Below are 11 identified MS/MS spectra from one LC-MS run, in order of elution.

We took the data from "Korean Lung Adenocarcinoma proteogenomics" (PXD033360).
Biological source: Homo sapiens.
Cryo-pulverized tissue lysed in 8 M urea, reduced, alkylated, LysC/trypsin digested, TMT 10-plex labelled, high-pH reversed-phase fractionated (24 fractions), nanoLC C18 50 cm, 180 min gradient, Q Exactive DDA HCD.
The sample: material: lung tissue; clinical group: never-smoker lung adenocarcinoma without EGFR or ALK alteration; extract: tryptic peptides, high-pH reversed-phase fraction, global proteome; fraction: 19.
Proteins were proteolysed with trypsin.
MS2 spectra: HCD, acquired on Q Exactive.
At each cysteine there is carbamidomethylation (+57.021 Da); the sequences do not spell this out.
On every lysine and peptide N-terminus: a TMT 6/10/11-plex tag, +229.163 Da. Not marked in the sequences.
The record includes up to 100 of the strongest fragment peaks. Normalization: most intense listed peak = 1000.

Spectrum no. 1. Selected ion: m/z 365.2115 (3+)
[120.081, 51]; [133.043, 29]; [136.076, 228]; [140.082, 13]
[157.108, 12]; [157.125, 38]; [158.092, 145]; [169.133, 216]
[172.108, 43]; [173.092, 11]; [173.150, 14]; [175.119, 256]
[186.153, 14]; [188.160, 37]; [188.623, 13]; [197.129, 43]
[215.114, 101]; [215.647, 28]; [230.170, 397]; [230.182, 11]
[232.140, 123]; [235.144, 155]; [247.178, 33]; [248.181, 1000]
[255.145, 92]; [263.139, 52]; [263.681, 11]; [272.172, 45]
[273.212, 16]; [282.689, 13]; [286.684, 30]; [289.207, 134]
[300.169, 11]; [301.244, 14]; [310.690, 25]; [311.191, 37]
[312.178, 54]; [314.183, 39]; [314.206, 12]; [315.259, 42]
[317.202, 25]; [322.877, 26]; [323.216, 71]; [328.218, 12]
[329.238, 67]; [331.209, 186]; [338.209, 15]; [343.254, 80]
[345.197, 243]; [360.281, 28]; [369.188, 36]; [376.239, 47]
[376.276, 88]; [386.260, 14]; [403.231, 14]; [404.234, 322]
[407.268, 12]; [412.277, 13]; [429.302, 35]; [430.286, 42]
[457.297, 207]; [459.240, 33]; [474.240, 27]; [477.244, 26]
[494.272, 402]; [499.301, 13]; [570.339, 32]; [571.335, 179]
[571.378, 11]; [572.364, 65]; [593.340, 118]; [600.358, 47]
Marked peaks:
y1 +R	175.119
y2 +G	232.140
y3 +V	331.209
y4 +Y	494.272
y5 +V	593.340
b1 +S	317.202
b2 +S	404.234
b4 +PV	600.358
y1-H2O	157.108
y1-NH3	158.092
y2-NH3	215.114
y3-NH3	314.183
y4-NH3	477.244
a1	289.207
a2	376.239
a4	572.364
immonium Y	136.076
intact tag	230.170
Top candidate: SSPVYVGR (prob. 0.99)
Modified residues: only the fixed ones
Precursor neutral mass: 1092.613 Da

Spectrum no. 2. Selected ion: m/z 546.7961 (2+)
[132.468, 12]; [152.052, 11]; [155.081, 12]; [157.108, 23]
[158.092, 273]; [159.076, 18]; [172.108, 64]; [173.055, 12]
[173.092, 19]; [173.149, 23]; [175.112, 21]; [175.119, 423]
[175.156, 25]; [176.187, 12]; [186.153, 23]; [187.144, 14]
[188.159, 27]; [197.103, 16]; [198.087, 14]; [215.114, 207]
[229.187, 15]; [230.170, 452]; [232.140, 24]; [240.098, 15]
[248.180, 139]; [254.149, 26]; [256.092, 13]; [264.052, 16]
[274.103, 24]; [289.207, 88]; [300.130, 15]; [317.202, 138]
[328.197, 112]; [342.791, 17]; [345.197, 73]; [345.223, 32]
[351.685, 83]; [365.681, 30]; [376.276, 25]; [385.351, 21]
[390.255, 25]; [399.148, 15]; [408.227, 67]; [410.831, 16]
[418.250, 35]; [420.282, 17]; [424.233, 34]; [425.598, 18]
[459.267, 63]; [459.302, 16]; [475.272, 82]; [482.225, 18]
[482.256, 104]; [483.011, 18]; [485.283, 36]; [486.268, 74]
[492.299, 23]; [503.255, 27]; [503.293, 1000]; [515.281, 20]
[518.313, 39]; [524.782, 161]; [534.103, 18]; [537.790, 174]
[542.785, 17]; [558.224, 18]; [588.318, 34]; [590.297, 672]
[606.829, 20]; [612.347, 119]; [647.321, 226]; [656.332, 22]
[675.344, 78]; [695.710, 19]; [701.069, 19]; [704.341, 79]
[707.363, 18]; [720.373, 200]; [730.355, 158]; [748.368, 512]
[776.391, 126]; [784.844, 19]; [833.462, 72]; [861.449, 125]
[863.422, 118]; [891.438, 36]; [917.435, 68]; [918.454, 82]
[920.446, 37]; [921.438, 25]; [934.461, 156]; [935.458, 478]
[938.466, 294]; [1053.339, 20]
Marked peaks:
y1 +R	175.119
y2 +G	232.140
y3 +L	345.223
y5 +GT	503.293
y7 +GD	675.344
y8 +T	776.391
b1 +S	317.202
b2 +T	418.250
b3 +G	475.272
b4 +D	590.297
b5 +G	647.321
b6 +T	748.368
b7 +L	861.449
y1-H2O	157.108
y1-NH3	158.092
y2-NH3	215.114
y3-NH3	328.197
y5-H2O	485.283
y5-NH3	486.268
b6-H2O	730.355
a1	289.207
a2	390.255
a6	720.373
a7	833.462
parent-H2O^2	537.790
internal TG	159.076
internal GD	173.055
internal TGD-H2O	256.092
internal TGD	274.103
intact tag	230.170
Top candidate: STGDGTLGR (prob. 0.99)
Modified residues: only the fixed ones
Precursor neutral mass: 1091.578 Da

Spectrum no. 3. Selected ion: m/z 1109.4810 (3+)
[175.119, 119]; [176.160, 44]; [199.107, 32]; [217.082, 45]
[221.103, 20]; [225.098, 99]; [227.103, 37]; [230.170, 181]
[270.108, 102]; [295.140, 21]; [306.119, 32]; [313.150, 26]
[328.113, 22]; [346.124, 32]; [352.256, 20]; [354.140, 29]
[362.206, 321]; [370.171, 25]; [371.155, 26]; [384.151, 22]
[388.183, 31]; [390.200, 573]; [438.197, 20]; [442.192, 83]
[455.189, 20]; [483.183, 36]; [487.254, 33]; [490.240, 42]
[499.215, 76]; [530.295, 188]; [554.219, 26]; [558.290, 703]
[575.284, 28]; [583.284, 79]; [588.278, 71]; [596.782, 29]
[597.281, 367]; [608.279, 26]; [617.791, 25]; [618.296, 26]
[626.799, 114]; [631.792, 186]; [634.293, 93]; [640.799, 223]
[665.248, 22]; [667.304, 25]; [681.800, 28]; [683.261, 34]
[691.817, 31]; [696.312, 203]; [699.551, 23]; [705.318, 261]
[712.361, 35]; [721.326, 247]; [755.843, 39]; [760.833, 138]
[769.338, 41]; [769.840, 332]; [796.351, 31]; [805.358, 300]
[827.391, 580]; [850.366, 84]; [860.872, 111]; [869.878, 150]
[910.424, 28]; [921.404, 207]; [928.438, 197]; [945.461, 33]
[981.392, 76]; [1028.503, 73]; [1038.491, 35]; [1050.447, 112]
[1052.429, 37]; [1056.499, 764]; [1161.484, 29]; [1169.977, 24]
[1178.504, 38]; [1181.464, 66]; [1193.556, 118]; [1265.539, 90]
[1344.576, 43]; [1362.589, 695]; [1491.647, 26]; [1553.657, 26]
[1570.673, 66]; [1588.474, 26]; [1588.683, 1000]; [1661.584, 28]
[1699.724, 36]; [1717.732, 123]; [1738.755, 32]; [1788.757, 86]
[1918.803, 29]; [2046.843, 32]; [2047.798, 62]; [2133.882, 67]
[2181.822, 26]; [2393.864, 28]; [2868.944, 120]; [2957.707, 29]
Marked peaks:
y1 +R	175.119
y3 +WE	490.240
y5 +GS	634.293
y6 +S	721.326
y7 +E	850.366
y8 +A	921.404
y9 +E	1050.447
y10 +Q	1178.504
y11 +S	1265.539
y12 +P	1362.589
y12^2	681.800
y14 +PE	1588.683
y15 +E	1717.732
y16 +A	1788.757
y18 +EE	2046.843
y19 +S	2133.882
b1 +C	390.200
b2 +P	487.254
b3 +A	558.290
b5 +PG	712.361
b6 +D	827.391
b7 +T	928.438
b8 +Q	1056.499
b9 +H	1193.556
b9^2	597.281
b10^2 +S	640.799
b11^2 +E	705.318
b12^2 +E	769.840
b13^2 +A	805.358
b14 +E	1738.755
b14^2	869.878
y10-NH3	1161.484
y12-H2O	1344.576
y14-H2O	1570.673
y15-H2O	1699.724
b7-H2O	910.424
b8-H2O	1038.491
b9-H2O^2	588.278
b10-H2O^2	631.792
b11-H2O^2	696.312
b12-H2O^2	760.833
b13-H2O^2	796.351
b14-H2O^2	860.872
a1	362.206
a3	530.295
a8	1028.503
internal EP-CO	199.107
internal DT	217.082
internal HS	225.098
internal EP	227.103
internal PGD	270.108
internal PSQ-H2O	295.140
internal PSQ	313.150
internal SEE-H2O	328.113
internal SEE	346.124
internal HSE	354.140
internal PGDT	371.155
internal PAPGD	438.197
internal EPSQ	442.192
internal HSEE	483.183
internal PGDTQ	499.215
intact tag	230.170
Top candidate: CPAPGDTQHSEEAEPEPSQEAESGSWER (prob. 0.99)
Modified residues: only the fixed ones
Precursor neutral mass: 3325.421 Da

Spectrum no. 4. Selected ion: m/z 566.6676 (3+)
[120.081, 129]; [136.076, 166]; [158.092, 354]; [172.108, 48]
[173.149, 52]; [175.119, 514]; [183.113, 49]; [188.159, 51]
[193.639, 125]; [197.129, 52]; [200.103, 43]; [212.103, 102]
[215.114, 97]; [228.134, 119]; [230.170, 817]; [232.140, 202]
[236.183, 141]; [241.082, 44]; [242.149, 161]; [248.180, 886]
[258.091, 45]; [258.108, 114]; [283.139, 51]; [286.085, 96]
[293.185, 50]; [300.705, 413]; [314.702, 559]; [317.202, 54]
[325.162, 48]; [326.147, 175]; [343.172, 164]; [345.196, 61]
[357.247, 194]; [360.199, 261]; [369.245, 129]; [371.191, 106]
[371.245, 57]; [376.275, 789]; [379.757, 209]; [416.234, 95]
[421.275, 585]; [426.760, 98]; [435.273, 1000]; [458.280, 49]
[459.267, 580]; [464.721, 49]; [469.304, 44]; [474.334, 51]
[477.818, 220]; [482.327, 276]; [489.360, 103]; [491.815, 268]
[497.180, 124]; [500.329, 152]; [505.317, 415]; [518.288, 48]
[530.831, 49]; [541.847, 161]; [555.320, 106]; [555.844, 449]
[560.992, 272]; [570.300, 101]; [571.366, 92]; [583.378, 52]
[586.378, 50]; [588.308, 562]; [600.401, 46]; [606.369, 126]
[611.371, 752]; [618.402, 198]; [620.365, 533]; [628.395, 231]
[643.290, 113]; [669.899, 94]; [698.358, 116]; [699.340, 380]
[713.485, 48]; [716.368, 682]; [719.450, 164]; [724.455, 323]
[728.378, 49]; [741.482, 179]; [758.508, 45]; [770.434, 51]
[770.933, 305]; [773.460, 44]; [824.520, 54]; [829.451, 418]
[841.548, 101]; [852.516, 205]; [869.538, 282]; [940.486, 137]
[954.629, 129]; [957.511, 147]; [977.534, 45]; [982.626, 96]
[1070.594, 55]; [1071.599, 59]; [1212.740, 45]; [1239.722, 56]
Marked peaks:
y1 +R	175.119
y2 +G	232.140
y3 +Q	360.199
y4 +V	459.267
y5 +E	588.308
y6 +Q	716.368
y7 +L	829.451
y8 +Q	957.511
y9 +L	1070.594
b1^2 +R	193.639
b3 +LE	628.395
b3^2	314.702
b4 +L	741.482
b4^2	371.245
b5 +Q	869.538
b5^2	435.273
b6 +L	982.626
b6^2	491.815
b7^2 +Q	555.844
b8 +E	1239.722
b8^2	620.365
b9^2 +V	669.899
y1-NH3	158.092
y2-NH3	215.114
y3-NH3	343.172
y5-H2O	570.300
y6-H2O	698.358
y6-NH3	699.340
y8-NH3	940.486
b2-NH3	482.327
b3-NH3	611.371
b4-NH3	724.455
b5-NH3	852.516
b5-NH3^2	426.760
a3	600.401
a4	713.485
a5	841.548
a6	954.629
parent-NH3^3	560.992
internal VQ	228.134
internal LQ	242.149
internal QE	258.108
internal ELQ	371.191
intact tag	230.170
y9 iso1	1071.599
Top candidate: RLELQLQEVQGR (prob. 0.99)
Modified residues: only the fixed ones
Precursor neutral mass: 1696.981 Da

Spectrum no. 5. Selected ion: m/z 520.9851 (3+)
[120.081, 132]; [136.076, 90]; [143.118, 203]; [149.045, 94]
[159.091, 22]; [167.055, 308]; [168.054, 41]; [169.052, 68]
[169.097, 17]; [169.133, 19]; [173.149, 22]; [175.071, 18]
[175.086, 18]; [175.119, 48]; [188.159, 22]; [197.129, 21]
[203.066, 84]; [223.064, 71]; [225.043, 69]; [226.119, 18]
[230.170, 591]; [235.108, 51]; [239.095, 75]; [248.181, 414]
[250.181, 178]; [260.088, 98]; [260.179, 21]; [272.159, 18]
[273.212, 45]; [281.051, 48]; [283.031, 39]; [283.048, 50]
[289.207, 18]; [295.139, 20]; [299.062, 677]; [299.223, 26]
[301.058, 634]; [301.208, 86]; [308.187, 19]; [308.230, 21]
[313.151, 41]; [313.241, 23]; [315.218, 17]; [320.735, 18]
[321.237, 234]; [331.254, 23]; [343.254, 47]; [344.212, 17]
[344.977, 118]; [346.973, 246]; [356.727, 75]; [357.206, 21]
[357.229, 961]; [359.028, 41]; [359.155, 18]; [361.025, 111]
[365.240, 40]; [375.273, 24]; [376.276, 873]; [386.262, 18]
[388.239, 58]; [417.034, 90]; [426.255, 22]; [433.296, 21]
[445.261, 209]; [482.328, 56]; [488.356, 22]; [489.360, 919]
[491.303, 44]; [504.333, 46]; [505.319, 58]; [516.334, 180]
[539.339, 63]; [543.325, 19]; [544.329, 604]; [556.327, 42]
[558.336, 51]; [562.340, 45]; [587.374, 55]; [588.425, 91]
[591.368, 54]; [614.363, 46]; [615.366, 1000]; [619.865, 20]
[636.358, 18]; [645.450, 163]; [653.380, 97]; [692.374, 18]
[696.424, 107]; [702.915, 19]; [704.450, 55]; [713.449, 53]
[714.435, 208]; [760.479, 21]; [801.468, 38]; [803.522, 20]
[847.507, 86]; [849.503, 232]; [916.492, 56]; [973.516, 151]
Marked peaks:
y1 +K	376.276
y2 +I	489.360
y3 +V	588.425
y4 +G	645.450
y5 +D	760.479
y6 +S	847.507
b1 +A	301.208
b2 +S	388.239
b3 +G	445.261
b4 +V	544.329
b5 +A	615.366
b6 +V	714.435
b7 +S	801.468
b8 +D	916.492
b9 +G	973.516
b6-H2O	696.424
a1	273.212
a4	516.334
a5	587.374
internal SDG	260.088
internal VSDG	359.155
intact tag	230.170
Top candidate: ASGVAVSDGVIK (prob. 0.99)
Modified residues: only the fixed ones
Precursor neutral mass: 1559.933 Da

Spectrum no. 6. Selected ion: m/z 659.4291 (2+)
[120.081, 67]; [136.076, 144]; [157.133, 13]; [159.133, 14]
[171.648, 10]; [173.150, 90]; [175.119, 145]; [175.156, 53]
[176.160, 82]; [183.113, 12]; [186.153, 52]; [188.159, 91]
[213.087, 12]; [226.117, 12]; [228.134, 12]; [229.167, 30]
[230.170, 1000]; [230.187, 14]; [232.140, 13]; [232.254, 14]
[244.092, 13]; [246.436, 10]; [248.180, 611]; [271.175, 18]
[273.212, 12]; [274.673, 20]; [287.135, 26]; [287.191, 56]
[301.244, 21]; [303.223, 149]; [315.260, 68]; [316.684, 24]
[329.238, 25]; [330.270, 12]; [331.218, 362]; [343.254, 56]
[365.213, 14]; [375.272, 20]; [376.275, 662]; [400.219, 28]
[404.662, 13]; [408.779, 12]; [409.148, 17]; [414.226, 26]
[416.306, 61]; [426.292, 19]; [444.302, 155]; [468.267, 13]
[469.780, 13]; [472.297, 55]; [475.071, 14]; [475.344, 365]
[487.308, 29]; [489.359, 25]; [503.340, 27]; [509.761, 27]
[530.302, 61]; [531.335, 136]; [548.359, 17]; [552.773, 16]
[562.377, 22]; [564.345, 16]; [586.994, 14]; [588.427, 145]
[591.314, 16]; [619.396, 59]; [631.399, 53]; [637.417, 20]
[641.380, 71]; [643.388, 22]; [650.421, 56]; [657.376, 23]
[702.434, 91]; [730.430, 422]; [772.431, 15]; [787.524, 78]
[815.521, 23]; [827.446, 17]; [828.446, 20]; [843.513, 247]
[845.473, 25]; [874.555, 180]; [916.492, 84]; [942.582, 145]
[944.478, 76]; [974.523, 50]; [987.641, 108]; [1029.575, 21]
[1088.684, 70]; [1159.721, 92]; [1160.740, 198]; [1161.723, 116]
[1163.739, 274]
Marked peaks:
y1 +K	376.275
y2 +V	475.344
y3 +I	588.427
y5 +QA	787.524
y6 +S	874.555
y7 +L	987.641
b1 +T	331.218
b2 +L	444.302
b3 +S	531.335
b5 +QA	730.430
b6 +I	843.513
b7 +V	942.582
b2-H2O	426.292
b4-H2O	641.380
a1	303.223
a2	416.306
a3	503.340
a5	702.434
a6	815.521
parent-H2O^2	650.421
internal SQA	287.135
internal LSQA	400.219
intact tag	230.170
Top candidate: TLSQAIVK (prob. 0.99)
Modified residues: only the fixed ones
Precursor neutral mass: 1316.844 Da

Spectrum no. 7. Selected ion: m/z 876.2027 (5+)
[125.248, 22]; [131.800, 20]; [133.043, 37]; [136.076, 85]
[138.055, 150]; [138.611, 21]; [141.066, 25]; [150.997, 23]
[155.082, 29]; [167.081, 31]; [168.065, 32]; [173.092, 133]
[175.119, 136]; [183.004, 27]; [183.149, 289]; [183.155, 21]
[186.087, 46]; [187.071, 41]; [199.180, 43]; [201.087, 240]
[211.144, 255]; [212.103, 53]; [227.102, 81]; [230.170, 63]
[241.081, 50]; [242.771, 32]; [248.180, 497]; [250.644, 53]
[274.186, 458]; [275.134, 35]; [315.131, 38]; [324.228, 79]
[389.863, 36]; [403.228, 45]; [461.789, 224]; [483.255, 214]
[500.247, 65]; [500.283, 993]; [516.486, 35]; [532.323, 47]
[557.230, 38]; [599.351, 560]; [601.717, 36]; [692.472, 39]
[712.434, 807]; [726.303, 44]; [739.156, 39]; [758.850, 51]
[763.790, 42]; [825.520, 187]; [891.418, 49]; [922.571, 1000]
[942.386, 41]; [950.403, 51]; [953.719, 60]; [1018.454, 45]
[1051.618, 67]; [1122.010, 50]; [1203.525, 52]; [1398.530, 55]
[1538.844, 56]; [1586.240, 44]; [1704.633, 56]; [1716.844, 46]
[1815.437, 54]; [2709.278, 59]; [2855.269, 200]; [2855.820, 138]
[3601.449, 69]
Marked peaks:
y1 +R	175.119
y2 +V	274.186
y3 +E	403.228
y4 +P	500.283
y4^2	250.644
y5 +V	599.351
y6 +I	712.434
y7 +L	825.520
y8 +P	922.571
y8^2	461.789
y9 +E	1051.618
y4-NH3	483.255
internal PL-CO	183.149
internal GQ	186.087
internal EG	187.071
internal PL	211.144
internal NP	212.103
internal EP	227.102
internal EGQ	315.131
internal PLI	324.228
immonium C(cam)	133.043
immonium Y	136.076
intact tag	230.170
Top candidate: AEGQSCESNPNLGYPCNHVM(ox)LSCCEGEEPLIVPEVR (prob. 0.90)
Modified residues: oxidation on M20
Precursor neutral mass: 4375.977 Da

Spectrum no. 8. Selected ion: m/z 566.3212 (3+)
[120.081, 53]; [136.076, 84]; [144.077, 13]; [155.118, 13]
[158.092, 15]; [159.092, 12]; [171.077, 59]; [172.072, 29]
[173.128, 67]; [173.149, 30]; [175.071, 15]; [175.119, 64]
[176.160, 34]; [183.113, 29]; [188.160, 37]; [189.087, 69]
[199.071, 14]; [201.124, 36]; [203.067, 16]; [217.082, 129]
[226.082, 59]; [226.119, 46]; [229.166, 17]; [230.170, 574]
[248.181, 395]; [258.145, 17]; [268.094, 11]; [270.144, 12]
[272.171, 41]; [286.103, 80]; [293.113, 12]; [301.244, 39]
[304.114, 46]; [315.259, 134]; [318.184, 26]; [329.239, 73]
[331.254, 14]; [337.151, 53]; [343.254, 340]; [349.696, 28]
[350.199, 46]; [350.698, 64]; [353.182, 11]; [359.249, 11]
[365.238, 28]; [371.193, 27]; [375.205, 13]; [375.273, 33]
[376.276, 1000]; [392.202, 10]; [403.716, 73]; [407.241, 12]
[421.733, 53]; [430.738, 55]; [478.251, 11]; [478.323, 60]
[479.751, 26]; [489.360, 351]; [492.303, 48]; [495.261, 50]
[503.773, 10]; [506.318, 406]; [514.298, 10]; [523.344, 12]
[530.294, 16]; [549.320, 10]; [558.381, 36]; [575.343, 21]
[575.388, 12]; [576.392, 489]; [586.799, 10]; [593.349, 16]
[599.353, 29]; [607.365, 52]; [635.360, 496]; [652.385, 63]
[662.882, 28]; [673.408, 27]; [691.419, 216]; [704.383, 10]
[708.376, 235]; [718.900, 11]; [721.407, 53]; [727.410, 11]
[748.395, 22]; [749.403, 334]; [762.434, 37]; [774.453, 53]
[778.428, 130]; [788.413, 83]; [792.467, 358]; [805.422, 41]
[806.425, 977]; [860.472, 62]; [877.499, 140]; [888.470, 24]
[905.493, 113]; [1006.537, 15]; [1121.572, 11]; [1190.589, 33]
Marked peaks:
y1 +K	376.276
y2 +L	489.360
y3 +S	576.392
y4 +D	691.419
y5 +T	792.467
b1 +L	343.254
b2 +Y	506.318
b3 +E	635.360
b4 +N	749.403
b5 +G	806.425
b6 +V	905.493
b7 +T	1006.537
b8 +D	1121.572
y1-NH3	359.249
y3-H2O	558.381
y4-H2O	673.408
y5-H2O	774.453
b5-H2O	788.413
b6-NH3	888.470
b9-H2O	1190.589
a1	315.259
a2	478.323
a3	607.365
a4	721.407
a5	778.428
a6	877.499
internal NG-CO	144.077
internal NG	172.072
internal VT-CO	173.128
internal DS-CO	175.071
internal VT-H2O	183.113
internal TD-CO	189.087
internal TD-H2O	199.071
internal VT	201.124
internal DS	203.067
internal TD	217.082
internal GVT	258.145
internal TDS-H2O	286.103
internal YE	293.113
internal TDS	304.114
immonium Y	136.076
intact tag	230.170
Top candidate: LYENGVTDSLK (prob. 0.99)
Modified residues: only the fixed ones
Precursor neutral mass: 1695.942 Da

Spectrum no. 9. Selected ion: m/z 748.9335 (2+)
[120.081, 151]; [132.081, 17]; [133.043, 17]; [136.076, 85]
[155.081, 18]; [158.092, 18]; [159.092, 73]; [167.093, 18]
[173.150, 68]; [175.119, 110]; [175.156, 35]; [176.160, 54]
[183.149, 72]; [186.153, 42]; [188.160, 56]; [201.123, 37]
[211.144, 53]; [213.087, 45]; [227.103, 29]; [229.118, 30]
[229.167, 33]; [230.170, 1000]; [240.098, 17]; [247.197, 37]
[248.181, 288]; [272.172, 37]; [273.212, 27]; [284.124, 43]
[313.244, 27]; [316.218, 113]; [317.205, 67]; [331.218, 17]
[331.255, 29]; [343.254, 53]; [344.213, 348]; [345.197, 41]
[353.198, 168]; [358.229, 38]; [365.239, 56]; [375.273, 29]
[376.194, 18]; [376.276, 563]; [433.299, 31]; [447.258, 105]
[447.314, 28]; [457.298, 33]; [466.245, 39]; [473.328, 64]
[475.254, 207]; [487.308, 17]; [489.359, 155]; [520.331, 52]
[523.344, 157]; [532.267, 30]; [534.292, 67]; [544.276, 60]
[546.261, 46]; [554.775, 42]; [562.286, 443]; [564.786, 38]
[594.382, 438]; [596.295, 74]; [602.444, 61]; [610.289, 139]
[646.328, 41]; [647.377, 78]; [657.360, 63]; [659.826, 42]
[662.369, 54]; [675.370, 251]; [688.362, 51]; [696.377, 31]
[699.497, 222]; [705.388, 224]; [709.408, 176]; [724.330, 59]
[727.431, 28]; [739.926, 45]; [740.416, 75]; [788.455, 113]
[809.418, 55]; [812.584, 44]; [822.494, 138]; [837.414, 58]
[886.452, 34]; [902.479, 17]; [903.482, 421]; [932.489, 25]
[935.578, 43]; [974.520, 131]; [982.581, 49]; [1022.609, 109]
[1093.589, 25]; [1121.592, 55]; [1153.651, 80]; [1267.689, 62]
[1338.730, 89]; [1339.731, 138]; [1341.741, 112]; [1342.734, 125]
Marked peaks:
y1 +K	376.276
y2 +F	523.344
y3 +A	594.382
y4 +D	709.408
y5 +I	822.494
y6 +I	935.578
y7 +S	1022.609
y8 +M	1153.651
b1 +N	344.213
b2 +M	475.254
b3 +S	562.286
b4 +I	675.370
b5 +I	788.455
b6 +D	903.482
b7 +A	974.520
b8 +F	1121.592
b3-H2O	544.276
b4-H2O	657.360
b6-NH3	886.452
a1	316.218
a2	447.258
a3	534.292
a4	647.377
a8	1093.589
parent-H2O^2	739.926
parent-NH3^2	740.416
internal SI	201.123
internal ID	229.118
immonium F	120.081
intact tag	230.170
Top candidate: NMSIIDAFK (prob. 0.99)
Modified residues: only the fixed ones
Precursor neutral mass: 1495.852 Da

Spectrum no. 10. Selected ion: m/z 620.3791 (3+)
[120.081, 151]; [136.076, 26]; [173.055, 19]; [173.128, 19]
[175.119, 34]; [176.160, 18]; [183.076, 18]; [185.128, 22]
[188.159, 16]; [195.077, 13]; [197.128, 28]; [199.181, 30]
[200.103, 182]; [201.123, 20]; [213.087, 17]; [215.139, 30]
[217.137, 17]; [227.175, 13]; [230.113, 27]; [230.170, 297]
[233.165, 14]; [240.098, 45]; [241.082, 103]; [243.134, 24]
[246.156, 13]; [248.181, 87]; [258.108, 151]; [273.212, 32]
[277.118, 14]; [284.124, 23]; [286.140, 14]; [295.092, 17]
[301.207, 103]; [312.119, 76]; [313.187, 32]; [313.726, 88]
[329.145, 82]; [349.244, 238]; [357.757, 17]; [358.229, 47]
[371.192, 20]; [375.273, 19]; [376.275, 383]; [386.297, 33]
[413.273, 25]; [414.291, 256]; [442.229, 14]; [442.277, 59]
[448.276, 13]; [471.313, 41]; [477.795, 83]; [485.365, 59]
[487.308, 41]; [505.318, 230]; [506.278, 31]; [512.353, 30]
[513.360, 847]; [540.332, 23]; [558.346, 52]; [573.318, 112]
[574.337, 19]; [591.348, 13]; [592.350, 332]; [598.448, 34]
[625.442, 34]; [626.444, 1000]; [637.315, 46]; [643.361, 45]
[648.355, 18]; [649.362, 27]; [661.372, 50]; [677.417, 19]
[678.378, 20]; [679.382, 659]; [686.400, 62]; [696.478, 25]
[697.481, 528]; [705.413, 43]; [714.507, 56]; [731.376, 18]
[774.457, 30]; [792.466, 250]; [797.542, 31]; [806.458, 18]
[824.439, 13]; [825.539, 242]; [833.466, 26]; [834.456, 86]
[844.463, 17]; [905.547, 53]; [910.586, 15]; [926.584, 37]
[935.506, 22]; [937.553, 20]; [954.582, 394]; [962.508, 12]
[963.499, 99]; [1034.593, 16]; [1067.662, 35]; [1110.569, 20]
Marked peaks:
y1 +K	376.275
y2 +E	505.318
y3 +S	592.350
y4 +S	679.382
y5 +L	792.466
y6 +L	905.547
y7 +E	1034.593
b1 +A	301.207
b2 +L	414.291
b3 +V	513.360
b4 +I	626.444
b5 +A	697.481
b6 +Q	825.539
b7 +E	954.582
b8 +L	1067.662
y2-H2O	487.308
y3-H2O	574.337
y4-H2O	661.372
y5-H2O	774.457
y8-NH3^2	573.318
b7-NH3	937.553
a1	273.212
a2	386.297
a3	485.365
a4	598.448
a6	797.542
a7	926.584
internal LS-CO	173.128
internal IA	185.128
internal LL-CO	199.181
internal AQ	200.103
internal LS	201.123
internal EL-CO	215.139
internal LL	227.175
internal QE-CO	230.113
internal QE-H2O	240.098
internal EL	243.134
internal QE	258.108
internal IAQ	313.187
internal AQE	329.145
internal QEL	371.192
internal IAQE	442.229
intact tag	230.170
Top candidate: ALVIAQELLSSEK (prob. 0.99)
Modified residues: only the fixed ones
Precursor neutral mass: 1858.115 Da
Likely also present: QLSFEEFIMLM(ox)AR [z=3] - y1 175.119, y2 246.156, b2 471.313, y4 506.278, b3 558.346, y5 637.315, b4 705.413, b5 834.456, b6 963.499, b7 1110.569

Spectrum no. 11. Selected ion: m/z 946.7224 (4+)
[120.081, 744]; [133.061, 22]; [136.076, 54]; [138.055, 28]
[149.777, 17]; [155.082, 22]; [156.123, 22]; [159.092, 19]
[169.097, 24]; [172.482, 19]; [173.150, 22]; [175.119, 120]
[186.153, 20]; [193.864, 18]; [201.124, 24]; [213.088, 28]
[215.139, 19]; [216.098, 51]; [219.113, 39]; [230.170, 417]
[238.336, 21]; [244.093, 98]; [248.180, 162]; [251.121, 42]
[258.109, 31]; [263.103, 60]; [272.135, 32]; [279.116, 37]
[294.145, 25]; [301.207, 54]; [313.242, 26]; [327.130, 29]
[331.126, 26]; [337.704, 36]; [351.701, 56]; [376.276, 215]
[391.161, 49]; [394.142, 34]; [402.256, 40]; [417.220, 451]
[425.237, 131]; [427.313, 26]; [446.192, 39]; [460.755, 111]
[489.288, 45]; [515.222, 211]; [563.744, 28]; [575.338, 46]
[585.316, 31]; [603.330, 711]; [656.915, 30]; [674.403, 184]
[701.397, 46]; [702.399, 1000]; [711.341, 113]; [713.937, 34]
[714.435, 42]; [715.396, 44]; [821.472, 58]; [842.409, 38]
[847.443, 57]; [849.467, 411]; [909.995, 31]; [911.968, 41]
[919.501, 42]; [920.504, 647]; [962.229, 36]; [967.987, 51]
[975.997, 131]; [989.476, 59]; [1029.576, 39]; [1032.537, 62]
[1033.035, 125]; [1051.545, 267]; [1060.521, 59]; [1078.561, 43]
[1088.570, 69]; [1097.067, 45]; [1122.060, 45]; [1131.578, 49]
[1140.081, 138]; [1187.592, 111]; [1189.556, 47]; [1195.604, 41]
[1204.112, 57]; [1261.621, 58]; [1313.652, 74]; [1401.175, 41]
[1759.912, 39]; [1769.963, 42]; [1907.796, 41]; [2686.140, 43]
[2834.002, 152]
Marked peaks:
y1 +R	175.119
y3 +QN	417.220
b1 +A	301.207
b2 +T	402.256
b3 +S	489.288
b4 +N	603.330
b5 +V	702.399
b6 +F	849.467
b7 +A	920.504
b8 +M	1051.545
y2-NH3	272.135
y4-NH3	515.222
y7-CH4SO	842.409
y8-CH4SO	989.476
y9-CH4SO	1060.521
y10-CH4SO	1189.556
b4-H2O	585.316
a4	575.338
a5	674.403
a6	821.472
internal QS	216.098
internal FA	219.113
internal DQ	244.093
internal MF-CO	251.121
internal QE	258.109
internal FD	263.103
internal MF	279.116
internal DQS	331.126
internal FDQ	391.161
internal MFD	394.142
immonium F	120.081
intact tag	230.170
Top candidate: ATSNVFAMFDQSQIQEFKEAFNM(ox)IDQNR (prob. 0.90)
Modified residues: oxidation on M23
Precursor neutral mass: 3782.860 Da